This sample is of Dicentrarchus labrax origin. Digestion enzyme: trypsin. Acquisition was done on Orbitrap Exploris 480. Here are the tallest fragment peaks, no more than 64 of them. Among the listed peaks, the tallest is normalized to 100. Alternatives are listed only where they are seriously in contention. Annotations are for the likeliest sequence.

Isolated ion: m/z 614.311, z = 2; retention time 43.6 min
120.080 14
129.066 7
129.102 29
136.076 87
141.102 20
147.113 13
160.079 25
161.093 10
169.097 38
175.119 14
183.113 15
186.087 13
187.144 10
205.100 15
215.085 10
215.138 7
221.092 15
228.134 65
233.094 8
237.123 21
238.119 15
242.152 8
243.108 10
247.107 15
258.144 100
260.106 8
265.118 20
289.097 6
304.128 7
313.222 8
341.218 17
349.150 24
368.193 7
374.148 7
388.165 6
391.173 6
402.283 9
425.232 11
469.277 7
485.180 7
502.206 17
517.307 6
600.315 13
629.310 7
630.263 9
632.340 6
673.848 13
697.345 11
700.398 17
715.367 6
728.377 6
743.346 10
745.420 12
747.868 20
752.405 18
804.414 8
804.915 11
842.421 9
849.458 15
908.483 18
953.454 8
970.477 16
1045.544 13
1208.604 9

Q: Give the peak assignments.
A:
161.093 y2
258.144 y3
129.066 b2
228.134 b3
341.218 b4
469.277 b5
629.310 b6
728.377 b7
842.421 b8
970.477 b9
368.193 y4-H2O
953.454 b9-NH3
313.222 a4
374.148 internal C(cam)VN
388.165 internal QC(cam)V
502.206 internal QC(cam)VN

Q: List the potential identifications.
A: GAVIQC(cam)VNQPAA (99%)

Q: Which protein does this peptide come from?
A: Vitellogenin domain-containing protein (apobb.1, A0A8C4GX89), residues 491 to 502; it is shared, with other genes numbering 1.

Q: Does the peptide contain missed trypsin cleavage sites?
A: No missed sites.